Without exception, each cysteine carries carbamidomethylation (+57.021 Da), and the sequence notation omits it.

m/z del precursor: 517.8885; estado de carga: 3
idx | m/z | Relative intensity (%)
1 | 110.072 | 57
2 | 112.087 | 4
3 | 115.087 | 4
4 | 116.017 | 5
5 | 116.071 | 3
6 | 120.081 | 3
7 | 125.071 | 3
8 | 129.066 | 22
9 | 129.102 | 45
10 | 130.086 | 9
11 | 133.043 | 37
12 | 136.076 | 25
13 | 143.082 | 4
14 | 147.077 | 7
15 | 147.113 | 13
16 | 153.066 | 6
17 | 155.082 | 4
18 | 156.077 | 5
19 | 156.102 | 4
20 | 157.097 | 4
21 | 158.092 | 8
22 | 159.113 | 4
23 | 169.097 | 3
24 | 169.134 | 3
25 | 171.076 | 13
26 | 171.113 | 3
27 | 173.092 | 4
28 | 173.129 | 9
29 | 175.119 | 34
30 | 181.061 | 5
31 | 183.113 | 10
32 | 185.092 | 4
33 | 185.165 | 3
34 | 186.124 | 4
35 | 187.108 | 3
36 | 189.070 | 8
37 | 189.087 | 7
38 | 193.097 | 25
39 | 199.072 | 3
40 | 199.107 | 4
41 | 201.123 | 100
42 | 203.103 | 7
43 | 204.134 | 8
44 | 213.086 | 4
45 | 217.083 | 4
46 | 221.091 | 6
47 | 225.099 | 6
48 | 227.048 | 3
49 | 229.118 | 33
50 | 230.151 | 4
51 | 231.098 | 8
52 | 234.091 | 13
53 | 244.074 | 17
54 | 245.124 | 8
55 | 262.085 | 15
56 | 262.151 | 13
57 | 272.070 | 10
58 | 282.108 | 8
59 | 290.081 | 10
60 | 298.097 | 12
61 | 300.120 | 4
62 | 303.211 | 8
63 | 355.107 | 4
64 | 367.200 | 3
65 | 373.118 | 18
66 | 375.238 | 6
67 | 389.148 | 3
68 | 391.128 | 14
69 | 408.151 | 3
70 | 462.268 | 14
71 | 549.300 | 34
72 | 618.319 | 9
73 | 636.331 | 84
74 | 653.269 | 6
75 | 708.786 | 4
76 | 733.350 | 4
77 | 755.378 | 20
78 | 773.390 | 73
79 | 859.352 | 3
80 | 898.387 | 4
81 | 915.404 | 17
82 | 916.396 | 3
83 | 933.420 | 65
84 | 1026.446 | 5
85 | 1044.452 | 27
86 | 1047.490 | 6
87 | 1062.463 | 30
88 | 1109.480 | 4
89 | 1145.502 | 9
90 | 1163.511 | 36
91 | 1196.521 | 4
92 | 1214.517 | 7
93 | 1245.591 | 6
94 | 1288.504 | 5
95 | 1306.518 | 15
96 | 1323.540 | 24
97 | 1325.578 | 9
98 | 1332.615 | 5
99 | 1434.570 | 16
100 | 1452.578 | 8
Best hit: VECTECHSSSLSR
Estimated confidence: 99%
Modified residues: only the fixed ones | Formula: C59H98N20O25S2 | Intensity explained: 70% | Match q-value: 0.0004 | Protein: Ubiquitin carboxyl-terminal hydrolase 35 isoform X1 (LOC118267299, A0A9R0D1S9) | Measured neutral mass: 1550.644 Da | Residues the ladder does not order: none
Peak assignments: H immonium at 110.07, R-NH3 immonium at 112.09, C(cam) immonium at 133.04, y1-NH3+ at 158.09, y1+ at 175.12, a2+ at 201.12, internal TE-CO at 203.10, internal TE-H2O at 213.09, internal HS at 225.10, b2+ at 229.12, internal TE at 231.10, internal CT-CO at 234.09, internal CT-H2O at 244.07, y2-NH3+ at 245.12, internal CT at 262.09, y2+ at 262.15, internal EC-H2O at 272.07, internal EC at 290.08, internal CH at 298.10, internal ECT-H2O at 373.12, y3+ at 375.24, b3+ at 389.15, internal ECT at 391.13, y4+ at 462.27, y5+ at 549.30, y6-H2O+ at 618.32, y6+ at 636.33, y11-H2O++ at 653.27, y7-H2O+ at 755.38, y7+ at 773.39, y8-H2O+ at 915.40, y8-NH3+ at 916.40, y8+ at 933.42, y9-H2O+ at 1044.45, y9+ at 1062.46, y10-H2O+ at 1145.50, y10+ at 1163.51, y11-NH3+ at 1306.52, y11+ at 1323.54, y12-H2O+ at 1434.57, y12+ at 1452.58

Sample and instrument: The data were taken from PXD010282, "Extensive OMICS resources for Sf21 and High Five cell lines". The study covers Spodoptera frugiperda and Trichoplusia ni. Sample details: strain: Sf21; material: cells; extract: tryptic peptides, high pH reversed-phase prefractionated; method: MaxQuant Andromeda peak list, HCD FTMS. Digestion protease: trypsin. Multiply charged fragments may be listed at their singly charged m/z, since the data were charge-deconvoluted.